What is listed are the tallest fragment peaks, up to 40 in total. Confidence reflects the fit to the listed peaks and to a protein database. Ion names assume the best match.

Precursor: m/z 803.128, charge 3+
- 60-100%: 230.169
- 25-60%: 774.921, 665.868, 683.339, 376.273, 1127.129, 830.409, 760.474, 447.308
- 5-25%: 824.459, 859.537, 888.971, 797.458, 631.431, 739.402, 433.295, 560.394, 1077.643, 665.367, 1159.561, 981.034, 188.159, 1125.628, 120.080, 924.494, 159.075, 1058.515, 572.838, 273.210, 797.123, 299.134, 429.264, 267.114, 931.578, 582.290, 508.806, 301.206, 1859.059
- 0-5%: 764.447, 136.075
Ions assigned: {"120.08": "immonium F", "230.17": "whole tag", "273.21": "a1", "301.21": "b1", "376.27": "y1", "429.26": "b2", "447.31": "y2", "508.81": "b5^2+", "560.39": "y3", "572.84": "b6^2+", "631.43": "y4", "665.87": "b8^2+", "739.40": "b9^2+", "760.47": "y5", "774.92": "b10^2+", "797.12": "prec-H2O^3+", "797.46": "prec-NH3^3+", "824.46": "b11^2+", "859.54": "y6", "888.97": "b12^2+", "924.49": "b13^2+", "981.03": "b14^2+", "1077.64": "y8"}
Ranked matches:
1. (tmt)-AQTK(tmt)EQADFAVEALAK(tmt) (confidence 0.99)
Modifications: a TMT 6/10/11-plex tag on the N-terminus, a TMT 6/10/11-plex tag on K4 and a TMT 6/10/11-plex tag on K16; Molecular formula: C99[13C]12H182N23[15N]3O32; Explained intensity: 70%; Backbone bonds with an ion: 12 of 15; Precursor neutral mass: 2406.362 Da; Order taken from the database: T3-E5, A7-D8

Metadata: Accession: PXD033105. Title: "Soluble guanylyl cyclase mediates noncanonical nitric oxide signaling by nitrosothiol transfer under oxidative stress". The study's record names Mus musculus and Rattus norvegicus. enzyme=trypsin. The experiment used Q Exactive HF as its mass spectrometer.